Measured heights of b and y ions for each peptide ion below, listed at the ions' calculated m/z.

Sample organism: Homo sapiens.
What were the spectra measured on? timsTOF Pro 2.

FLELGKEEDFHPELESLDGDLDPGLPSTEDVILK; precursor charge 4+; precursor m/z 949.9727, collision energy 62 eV
260.197 [25] (y2)
261.160 [30] (b2)
294.192 [11] (y5++)
373.281 [42] (y3)
390.202 [42] (b3)
472.349 [55] (y4)
501.279 [40] (y9++)
503.286 [15] (b4)
557.821 [15] (y10++)
560.308 [16] (b5)
587.376 [10] (y5)
634.858 [67] (y12++)
673.325 [16] (b11++)
688.403 [6] (b6)
692.372 [14] (y13++)
716.419 [11] (y6)
721.851 [21] (b12++)
786.372 [7] (b13++)
817.445 [16] (b7)
817.467 [8] (y7)
842.914 [14] (b14++)
904.499 [32] (y8)
907.436 [22] (b15++)
946.488 [13] (b8)
950.952 [14] (b16++)
1001.551 [100] (y9)
1007.494 [6] (b17++)
1057.031 [11] (y20++)
1061.515 [15] (b9)
1065.007 [22] (b18++)
1093.518 [20] (b19++)
1114.635 [6] (y10)
1151.031 [12] (b20++)
1171.657 [9] (y11)
1207.573 [14] (b21++)
1208.583 [11] (b10)
1226.621 [2] (y23++)
1265.087 [28] (b22++)
1268.710 [26] (y12)
1313.613 [5] (b23++)
1342.124 [12] (b24++)
1345.642 [10] (b11)
1383.737 [10] (y13)
1398.666 [14] (b25++)
1496.821 [10] (y14)
1571.738 [12] (b13)
1684.822 [12] (b14)
1768.862 [6] (y32++)

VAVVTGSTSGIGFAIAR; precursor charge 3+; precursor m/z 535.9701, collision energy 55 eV
171.113 [68] (b2)
175.119 [59] (y1)
246.156 [68] (y2)
270.181 [69] (b3)
359.240 [49] (y3)
430.277 [61] (y4)
470.297 [57] (b5)
527.319 [66] (b6)
577.346 [70] (y5)
614.351 [35] (b7)
634.367 [55] (y6)
747.451 [53] (y7)
804.473 [100] (y8)
891.505 [48] (y9)
992.552 [31] (y10)
1136.606 [84] (y12)
1237.654 [67] (y13)

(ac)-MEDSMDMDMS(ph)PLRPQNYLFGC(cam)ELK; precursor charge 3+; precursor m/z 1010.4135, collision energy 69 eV
174.058 [27] (b1)
260.197 [24] (y2)
303.101 [74] (b2)
389.239 [33] (y3)
418.128 [54] (b3)
505.160 [100] (b4)
549.270 [32] (y4)
572.279 [10] (y9++)
606.292 [59] (y5)
636.200 [17] (b5)
684.834 [88] (y11++)
751.227 [17] (b6)
753.360 [42] (y6)
762.885 [37] (y12++)
819.427 [46] (y13++)
866.444 [27] (y7)
867.953 [42] (y14++)
882.268 [13] (b7)
951.453 [49] (y15++)
997.295 [17] (b8)
1016.973 [35] (y16++)
1029.507 [32] (y8)
1074.486 [37] (y17++)
1082.398 [11] (b17++)
1140.007 [33] (y18++)
1143.550 [23] (y9)
1197.520 [47] (y19++)
1263.040 [12] (y20++)
1271.609 [8] (y10)
1306.556 [37] (y21++)
1364.070 [46] (y22++)
1368.662 [43] (y11)
1385.522 [15] (b22++)
1428.591 [11] (y23++)
1524.763 [20] (y12)
1661.572 [46] (b13)
1734.900 [16] (y14)

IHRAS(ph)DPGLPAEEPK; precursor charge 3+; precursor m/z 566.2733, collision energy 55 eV
244.166 [100] (y2)
251.150 [64] (b2)
335.674 [49] (y6++)
373.208 [14] (y3)
407.251 [56] (b3)
457.698 [46] (b8++)
478.288 [32] (b4)
502.251 [66] (y4)
573.288 [49] (y5)
598.285 [36] (b11++)
645.287 [44] (b5)
670.341 [35] (y6)
760.314 [59] (b6)
840.446 [39] (y8)
857.367 [41] (b7)
914.388 [7] (b8)
937.499 [30] (y9)
1027.472 [34] (b9)

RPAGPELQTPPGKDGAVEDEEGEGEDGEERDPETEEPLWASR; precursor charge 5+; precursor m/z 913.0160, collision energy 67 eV
254.161 [10] (b2)
260.137 [28] (y4++)
316.679 [36] (y5++)
325.198 [4] (b3)
333.188 [28] (y3)
361.203 [30] (b7++)
365.206 [21] (y6++)
382.220 [64] (b4)
425.233 [12] (b8++)
475.756 [26] (b9++)
479.272 [38] (b5)
494.248 [26] (y8++)
519.267 [31] (y4)
524.283 [23] (b10++)
608.315 [100] (b6)
609.293 [21] (y10++)
632.352 [30] (y5)
665.367 [41] (b13++)
715.333 [5] (y12++)
721.399 [66] (b7)
722.881 [39] (b14++)
729.404 [63] (y6)
751.392 [30] (b15++)
786.910 [32] (b16++)
793.384 [27] (y13++)
836.444 [21] (b17++)
849.458 [25] (b8)
857.905 [40] (y14++)
858.447 [39] (y7)
900.966 [27] (b18++)
950.505 [50] (b9)
950.937 [40] (y16++)
958.479 [28] (b19++)
987.489 [4] (y8)
1008.451 [43] (y17++)
1023.000 [34] (b20++)
1072.972 [35] (y18++)
1087.522 [24] (b21++)
1088.537 [25] (y9)
1101.483 [23] (y19++)
1144.611 [25] (b11)
1166.004 [18] (y20++)
1180.554 [25] (b23++)
1194.515 [28] (y21++)
1201.632 [19] (b12)
1209.064 [9] (b24++)
1217.580 [20] (y10)
1259.036 [27] (y22++)
1273.586 [17] (b25++)
1314.632 [22] (y11)
1323.557 [13] (y23++)
1429.659 [10] (y12)
1445.592 [24] (y25++)
1559.156 [23] (y28++)
1800.924 [10] (b18)

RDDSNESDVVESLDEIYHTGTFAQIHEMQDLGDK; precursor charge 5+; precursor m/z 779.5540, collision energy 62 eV
359.144 [100] (b6++)
387.162 [39] (b3)
432.245 [20] (y4)
474.194 [76] (b4)
547.272 [30] (y5)
588.237 [49] (b5)
717.280 [35] (b6)
766.364 [45] (y13++)
806.371 [19] (y7)
919.339 [72] (b8)
935.414 [20] (y8)
1018.407 [56] (b9)
1072.473 [29] (y9)
1117.476 [69] (b10)
1185.557 [38] (y10)

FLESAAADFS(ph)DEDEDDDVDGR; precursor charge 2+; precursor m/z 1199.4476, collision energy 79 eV
232.140 [100] (y2)
261.160 [18] (b2)
390.202 [25] (b3)
446.236 [40] (y4)
477.234 [47] (b4)
548.271 [44] (b5)
561.263 [32] (y5)
619.309 [49] (b6)
676.290 [32] (y6)
690.346 [35] (b7)
791.317 [30] (y7)
920.359 [64] (y8)
952.441 [26] (b9)
1035.386 [14] (y9)
1164.429 [35] (y10)
1279.456 [13] (y11)
1446.454 [14] (y12)
1708.549 [8] (y14)
1722.605 [20] (b15)
1779.587 [25] (y15)
1837.632 [6] (b16)
1850.624 [18] (y16)
1921.661 [29] (y17)

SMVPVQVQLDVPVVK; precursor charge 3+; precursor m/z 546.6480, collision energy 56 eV
219.080 [100] (b2)
246.181 [58] (y2)
318.148 [30] (b3)
415.201 [41] (b4)
442.302 [74] (y4)
541.371 [44] (y5)
642.328 [21] (b6)
656.398 [29] (y6)
769.482 [30] (y7)
897.540 [41] (y8)
1097.566 [18] (b10)
1223.736 [32] (y11)

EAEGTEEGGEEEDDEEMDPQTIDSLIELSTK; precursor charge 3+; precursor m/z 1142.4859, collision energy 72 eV
335.193 [52] (y3)
448.277 [48] (y4)
577.319 [43] (y5)
690.403 [58] (y6)
722.898 [73] (y13++)
746.284 [29] (b7)
780.412 [74] (y14++)
803.305 [56] (b8)
890.519 [49] (y8)
910.453 [82] (y16++)
1005.546 [64] (y9)
1118.412 [26] (b11)
1118.630 [51] (y10)
1219.678 [100] (y11)
1444.789 [26] (y13)
1559.816 [46] (y14)
1690.857 [39] (y15)
1866.634 [61] (b17)
1981.661 [36] (b18)

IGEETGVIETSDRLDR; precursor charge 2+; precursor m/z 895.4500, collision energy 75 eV
171.113 [34] (b2)
175.119 [41] (y1)
290.146 [64] (y2)
300.155 [100] (b3)
403.230 [31] (y3)
429.198 [41] (b4)
559.331 [38] (y4)
587.267 [31] (b6)
761.390 [27] (y6)
799.420 [28] (b8)
991.480 [28] (y8)
1104.564 [31] (y9)
1231.569 [23] (b12)
1260.654 [12] (y11)
1615.781 [19] (b15)

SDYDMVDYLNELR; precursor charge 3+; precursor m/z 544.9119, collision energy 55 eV
175.119 [41] (y1)
203.066 [40] (b2)
288.203 [52] (y2)
366.130 [48] (b3)
417.246 [37] (y3)
481.157 [80] (b4)
531.289 [100] (y4)
612.197 [49] (b5)
644.373 [82] (y5)
807.436 [45] (y6)
922.463 [44] (y7)
1152.572 [6] (y9)